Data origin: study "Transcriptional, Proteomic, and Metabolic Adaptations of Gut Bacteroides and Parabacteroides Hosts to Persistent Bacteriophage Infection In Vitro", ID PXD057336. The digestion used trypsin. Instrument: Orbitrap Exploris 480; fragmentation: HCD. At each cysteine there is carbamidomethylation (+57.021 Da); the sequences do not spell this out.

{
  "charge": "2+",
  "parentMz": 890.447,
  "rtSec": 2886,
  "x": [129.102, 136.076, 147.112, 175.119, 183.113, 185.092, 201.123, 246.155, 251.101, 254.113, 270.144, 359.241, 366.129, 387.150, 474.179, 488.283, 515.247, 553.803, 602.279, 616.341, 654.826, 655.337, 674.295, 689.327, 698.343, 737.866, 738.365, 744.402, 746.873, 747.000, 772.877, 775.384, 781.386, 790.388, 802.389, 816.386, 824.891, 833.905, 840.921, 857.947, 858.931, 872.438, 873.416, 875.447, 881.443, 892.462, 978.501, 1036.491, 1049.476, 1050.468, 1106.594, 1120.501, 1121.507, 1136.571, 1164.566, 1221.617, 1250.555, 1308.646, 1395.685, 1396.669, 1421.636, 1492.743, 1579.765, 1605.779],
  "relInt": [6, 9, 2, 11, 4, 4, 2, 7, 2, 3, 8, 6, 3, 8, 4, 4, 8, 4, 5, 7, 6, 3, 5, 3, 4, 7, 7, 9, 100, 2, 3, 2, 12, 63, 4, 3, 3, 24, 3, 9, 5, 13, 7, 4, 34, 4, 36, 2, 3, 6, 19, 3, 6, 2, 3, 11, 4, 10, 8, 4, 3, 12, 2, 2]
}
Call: LSSPSSDKSFQQEIAR, 99%
Modified residues: none
Molecular formula: C75H122N22O28
Calculated monoisotopic mass: 1778.8799 Da
Matched intensity: 80%
Cleavages seen: 14 of 15
Assigned peaks:
m/z 175.119: y1
m/z 183.113: b2-H2O
m/z 185.092: internal SP
m/z 201.123: b2
m/z 246.155: y2
m/z 270.144: b3-H2O
m/z 359.241: y3
m/z 387.150: internal PSSD
m/z 488.283: y4
m/z 515.247: internal PSSDK
m/z 553.803: y9++
m/z 602.279: internal PSSDKS
m/z 616.341: y5
m/z 654.826: y11++
m/z 674.295: b7
m/z 698.343: y12++
m/z 737.866: y13-H2O++
m/z 738.365: y13-NH3++
m/z 744.402: y6
m/z 746.873: y13++
m/z 781.386: y14-H2O++
m/z 790.388: y14++
m/z 802.389: b8
m/z 824.891: y15-H2O++
m/z 833.905: y15++
m/z 881.443: prec-H2O++
m/z 978.501: y8
m/z 1036.491: b10
m/z 1106.594: y9
m/z 1164.566: b11
m/z 1221.617: y10
m/z 1308.646: y11
m/z 1395.685: y12
m/z 1421.636: b13
m/z 1492.743: y13
m/z 1579.765: y14
m/z 1605.779: b15